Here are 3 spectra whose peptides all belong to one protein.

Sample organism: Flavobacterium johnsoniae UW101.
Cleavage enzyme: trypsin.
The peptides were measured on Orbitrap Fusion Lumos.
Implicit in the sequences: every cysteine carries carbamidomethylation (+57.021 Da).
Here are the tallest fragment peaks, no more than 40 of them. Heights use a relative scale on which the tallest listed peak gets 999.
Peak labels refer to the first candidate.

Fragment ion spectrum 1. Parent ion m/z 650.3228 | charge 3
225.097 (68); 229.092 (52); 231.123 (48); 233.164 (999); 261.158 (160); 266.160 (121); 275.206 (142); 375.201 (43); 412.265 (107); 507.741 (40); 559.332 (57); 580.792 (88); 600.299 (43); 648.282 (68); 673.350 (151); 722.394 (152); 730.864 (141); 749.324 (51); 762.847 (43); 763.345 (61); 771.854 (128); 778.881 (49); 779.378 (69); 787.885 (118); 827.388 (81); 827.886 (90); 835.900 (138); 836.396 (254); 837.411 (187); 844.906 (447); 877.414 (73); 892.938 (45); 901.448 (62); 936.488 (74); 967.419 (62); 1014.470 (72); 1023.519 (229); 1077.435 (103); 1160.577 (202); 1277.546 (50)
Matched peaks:
- 275.206: y2
- 412.265: y3
- 559.332: y4
- 722.394: y5
- 936.488: y7
- 1023.519: y8
- 1160.577: y9
- 580.792: y9++
- 673.350: y11++
- 730.864: y12++
- 787.885: y13++
- 844.906: y14++
- 901.448: y15++
- 261.158: b2
- 375.201: b3
- 778.881: y13-H2O++
- 779.378: y13-NH3++
- 835.900: y14-H2O++
- 836.396: y14-NH3++
- 233.164: a2
- 225.097: internal HS
- 229.092: internal NN
- 266.160: internal KH
Top candidate: FINNN(+0.98)GKHSVDYFHKK, probability 98%

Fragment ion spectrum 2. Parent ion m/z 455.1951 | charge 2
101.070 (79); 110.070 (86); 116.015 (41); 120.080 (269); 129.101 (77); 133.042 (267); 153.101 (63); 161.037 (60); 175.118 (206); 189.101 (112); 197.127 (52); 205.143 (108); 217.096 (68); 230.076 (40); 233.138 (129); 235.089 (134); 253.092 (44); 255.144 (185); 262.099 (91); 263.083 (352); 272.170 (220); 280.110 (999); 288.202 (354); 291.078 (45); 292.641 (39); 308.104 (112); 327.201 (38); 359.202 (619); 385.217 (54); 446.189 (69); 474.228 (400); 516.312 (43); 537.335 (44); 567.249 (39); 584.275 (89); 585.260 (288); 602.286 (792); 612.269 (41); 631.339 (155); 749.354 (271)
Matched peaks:
- 175.118: y1
- 272.170: y2
- 359.202: y3
- 474.228: y4
- 602.286: y5
- 749.354: y6
- 308.104: b2
- 255.144: y2-NH3
- 584.275: y5-H2O
- 585.260: y5-NH3
- 292.641: y5-H2O++
- 133.042: a1
- 280.110: a2
- 446.189: precursor-H2O++
- 101.070: Q immonium
- 120.080: F immonium
Top candidate: CFQDSPR, probability 99%

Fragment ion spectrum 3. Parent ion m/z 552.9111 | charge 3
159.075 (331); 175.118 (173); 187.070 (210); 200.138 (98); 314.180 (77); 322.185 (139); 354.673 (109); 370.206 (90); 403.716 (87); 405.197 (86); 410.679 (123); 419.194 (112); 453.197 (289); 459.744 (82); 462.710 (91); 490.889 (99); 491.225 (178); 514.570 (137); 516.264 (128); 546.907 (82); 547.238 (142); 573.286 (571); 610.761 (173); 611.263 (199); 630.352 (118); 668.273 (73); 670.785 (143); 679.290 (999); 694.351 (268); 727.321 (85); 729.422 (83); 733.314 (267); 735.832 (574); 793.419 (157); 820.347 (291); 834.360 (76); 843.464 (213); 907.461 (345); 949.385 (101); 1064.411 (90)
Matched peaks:
- 175.118: y1
- 322.185: y2
- 516.264: y4
- 573.286: y5
- 733.314: y6
- 820.347: y7
- 410.679: y7++
- 949.385: y8
- 1064.411: y9
- 610.761: y10++
- 679.290: y11++
- 453.197: y11+++
- 735.832: y12++
- 490.889: y12+++
- 514.570: y13+++
- 187.070: b2
- 354.673: b6++
- 419.194: b7++
- 462.710: b8++
- 668.273: b12++
- 727.321: y12-NH3++
- 159.075: a2
- 546.907: precursor-H2O+++
- 547.238: precursor-NH3+++
- 611.263: y10++ 13C
Top candidate: DALHRN(+0.98)ESCGGHFR, probability 99%

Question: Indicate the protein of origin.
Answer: succinate dehydrogenase (Fjoh_0676, A5FM52).

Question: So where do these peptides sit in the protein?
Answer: CFQDSPR (63-69), FINNNGKHSVDYFHKK (518-533), DALHRNESCGGHFR (601-614).

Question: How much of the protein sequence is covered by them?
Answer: 37 of the 666 residues, or 6%.